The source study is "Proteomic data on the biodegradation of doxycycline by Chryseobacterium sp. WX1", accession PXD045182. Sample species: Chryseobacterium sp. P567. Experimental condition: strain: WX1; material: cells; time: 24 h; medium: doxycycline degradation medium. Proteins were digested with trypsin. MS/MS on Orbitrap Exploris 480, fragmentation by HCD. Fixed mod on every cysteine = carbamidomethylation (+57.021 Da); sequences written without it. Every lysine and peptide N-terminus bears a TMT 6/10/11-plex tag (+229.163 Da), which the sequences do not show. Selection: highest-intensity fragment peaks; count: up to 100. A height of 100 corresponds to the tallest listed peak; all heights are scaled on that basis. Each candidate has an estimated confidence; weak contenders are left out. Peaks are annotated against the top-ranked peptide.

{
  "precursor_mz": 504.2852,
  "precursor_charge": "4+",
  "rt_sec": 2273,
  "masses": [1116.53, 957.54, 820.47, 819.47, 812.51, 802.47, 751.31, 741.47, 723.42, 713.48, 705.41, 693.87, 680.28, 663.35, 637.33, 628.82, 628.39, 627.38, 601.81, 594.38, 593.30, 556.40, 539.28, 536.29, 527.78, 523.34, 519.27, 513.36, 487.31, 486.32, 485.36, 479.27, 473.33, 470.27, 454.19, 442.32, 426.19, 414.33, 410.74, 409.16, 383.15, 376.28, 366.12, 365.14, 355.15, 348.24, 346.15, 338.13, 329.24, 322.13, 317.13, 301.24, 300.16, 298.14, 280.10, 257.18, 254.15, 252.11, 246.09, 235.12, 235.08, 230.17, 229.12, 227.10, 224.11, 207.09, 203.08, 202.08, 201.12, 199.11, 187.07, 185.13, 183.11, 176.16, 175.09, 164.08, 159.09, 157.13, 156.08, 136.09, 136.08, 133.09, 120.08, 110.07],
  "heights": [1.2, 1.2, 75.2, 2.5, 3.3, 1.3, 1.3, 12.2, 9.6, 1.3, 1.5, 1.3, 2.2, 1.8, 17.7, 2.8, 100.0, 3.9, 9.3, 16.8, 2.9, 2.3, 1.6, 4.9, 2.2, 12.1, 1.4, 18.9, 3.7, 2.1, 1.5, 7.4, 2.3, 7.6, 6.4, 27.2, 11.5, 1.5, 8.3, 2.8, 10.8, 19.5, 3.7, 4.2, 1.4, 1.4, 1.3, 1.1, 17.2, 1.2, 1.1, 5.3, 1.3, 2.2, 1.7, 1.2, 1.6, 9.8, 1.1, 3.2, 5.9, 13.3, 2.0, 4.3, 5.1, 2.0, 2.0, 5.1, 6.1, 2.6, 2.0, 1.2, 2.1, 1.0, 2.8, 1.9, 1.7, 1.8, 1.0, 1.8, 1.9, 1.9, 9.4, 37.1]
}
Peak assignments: 376.28 -> y1 +K, 523.34 -> y2 +F, 594.38 -> y3 +A, 723.42 -> y4 +E, 820.47 -> y5 +P, 410.74 -> y5²⁺, 957.54 -> y6 +H, 479.27 -> y6²⁺, 536.29 -> y7²⁺ +N, 601.81 -> y8²⁺ +M, 637.33 -> y9²⁺ +A, 693.87 -> y10²⁺ +L, 329.24 -> b1 +V, 442.32 -> b2 +L, 513.36 -> b3 +A, 628.39 -> b4 +D, 741.47 -> b5 +L, 812.51 -> b6 +A, 705.41 -> y4-H2O, 802.47 -> y5-H2O, 470.27 -> y6-H2O²⁺, 527.78 -> y7-NH3²⁺, 593.30 -> y8-NH3²⁺, 628.82 -> y9-NH3²⁺, 301.24 -> a1, 414.33 -> a2, 485.36 -> a3, 713.48 -> a5, 157.13 -> int. LA-CO, 175.09 -> int. AM-CO, 185.13 -> int. LA, 187.07 -> int. AD, 199.11 -> int. PE-CO, 201.12 -> int. DL-CO, 203.08 -> int. AM, 224.11 -> int. NH-CO, 227.10 -> int. PE, 229.12 -> int. DL, 235.12 -> int. HP, 246.09 -> int. MN, 252.11 -> int. NH, 298.14 -> int. PEA, 300.16 -> int. LAD, 317.13 -> int. AMN, 383.15 -> int. MNH, 454.19 -> int. AMNH, 110.07 -> immonium H, 120.08 -> immonium F, 230.17 -> intact tag
Best candidate: VLADLAMNHPEAFK (near certain)
Mods: only the fixed ones
Error: -0.3 ppm
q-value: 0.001
Neutral mass: 2013.112 Da
Stretches of unproven order: none